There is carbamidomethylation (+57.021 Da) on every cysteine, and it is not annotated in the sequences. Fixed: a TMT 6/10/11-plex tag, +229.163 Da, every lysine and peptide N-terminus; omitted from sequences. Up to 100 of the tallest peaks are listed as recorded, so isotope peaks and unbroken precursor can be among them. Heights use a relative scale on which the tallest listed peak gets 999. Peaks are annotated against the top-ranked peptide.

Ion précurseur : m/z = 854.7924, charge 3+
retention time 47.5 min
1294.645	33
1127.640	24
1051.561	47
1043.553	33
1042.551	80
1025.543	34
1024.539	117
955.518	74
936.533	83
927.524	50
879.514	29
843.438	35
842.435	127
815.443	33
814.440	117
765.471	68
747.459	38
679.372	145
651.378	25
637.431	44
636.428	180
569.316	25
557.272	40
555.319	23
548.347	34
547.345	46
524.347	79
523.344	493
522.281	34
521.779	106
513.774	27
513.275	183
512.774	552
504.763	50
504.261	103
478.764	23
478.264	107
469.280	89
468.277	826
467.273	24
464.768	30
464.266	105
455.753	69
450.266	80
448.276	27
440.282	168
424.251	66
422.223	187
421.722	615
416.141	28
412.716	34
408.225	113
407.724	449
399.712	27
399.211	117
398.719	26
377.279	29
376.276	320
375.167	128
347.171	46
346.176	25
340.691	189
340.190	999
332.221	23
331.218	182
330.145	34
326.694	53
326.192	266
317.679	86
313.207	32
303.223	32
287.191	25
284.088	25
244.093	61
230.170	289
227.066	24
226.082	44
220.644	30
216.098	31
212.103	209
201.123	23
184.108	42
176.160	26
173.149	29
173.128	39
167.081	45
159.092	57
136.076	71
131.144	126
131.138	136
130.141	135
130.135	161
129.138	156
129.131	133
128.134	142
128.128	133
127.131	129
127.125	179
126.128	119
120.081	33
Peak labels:
376.276  y(1) +K
523.344  y(2) +F
636.428  y(3) +I
765.471  y(4) +E
879.514  y(5) +N
936.533  y(6) +G
1051.561  y(7) +D
1294.645  y(9) +NE
331.218  b(1) +T
468.277  b(2) +H
679.372  b(4) +PN
340.190  b(4)²⁺
842.435  b(5) +Y
421.722  b(5)²⁺
955.518  b(6) +I
478.264  b(6)²⁺
1042.551  b(7) +S
521.779  b(7)²⁺
747.459  y(4)-H2O
450.266  b(2)-H2O
412.716  b(5)-H2O²⁺
1024.539  b(7)-H2O
512.774  b(7)-H2O²⁺
569.316  b(8)-H2O²⁺
303.223  a(1)
440.282  a(2)
651.378  a(4)
814.440  a(5)
927.524  a(6)
173.128  internal-IS-CO
184.108  internal-PN-CO
201.123  internal-IS
212.103  internal-PN
216.098  internal-NE-CO
226.082  internal-NE-H2O
244.093  internal-NE
375.167  internal-PNY
416.141  internal-NEDG
120.081  Imm-F
136.076  Imm-Y
230.170  cleaved tag
126.128  reporter
127.125  reporter
127.131  reporter
128.128  reporter
128.134  reporter
129.131  reporter
129.138  reporter
130.135  reporter
130.141  reporter
131.138  reporter
131.144  reporter
332.221  b(1) iso1
340.691  b(4)²⁺ iso1
377.279  y(1) iso1
422.223  b(5)²⁺ iso1
469.280  b(2) iso1
478.764  b(6)²⁺ iso1
513.275  b(7)-H2O²⁺ iso1
513.774  b(7)-H2O²⁺ iso2
522.281  b(7)²⁺ iso1
524.347  y(2) iso1
637.431  y(3) iso1
815.443  a(5) iso1
843.438  b(5) iso1
1025.543  b(7)-H2O iso1
1043.553  b(7) iso1
Leading candidate: THPNYISIINEDGNEIFK
Probability correct: 0.99
Elemental formula: C110[13C]8H182N26[15N]2O35 | Calculated monoisotopic mass: 2561.3531 Da | Precursor error: +0.9 ppm | Matched intensity: 81% | From protein: Glutamate carboxypeptidase 2 (Folh1, P70627) | Protein positions: 125-142 | Species: Rattus norvegicus | Neutral mass: 2561.355 Da | Residues the ladder does not order: P3-N4, N10-E11

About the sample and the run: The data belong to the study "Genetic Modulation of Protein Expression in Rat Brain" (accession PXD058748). This sample is of Rattus norvegicus origin. Cleavage enzyme: trypsin. The instrument was Orbitrap Fusion, and the fragmentation method was HCD.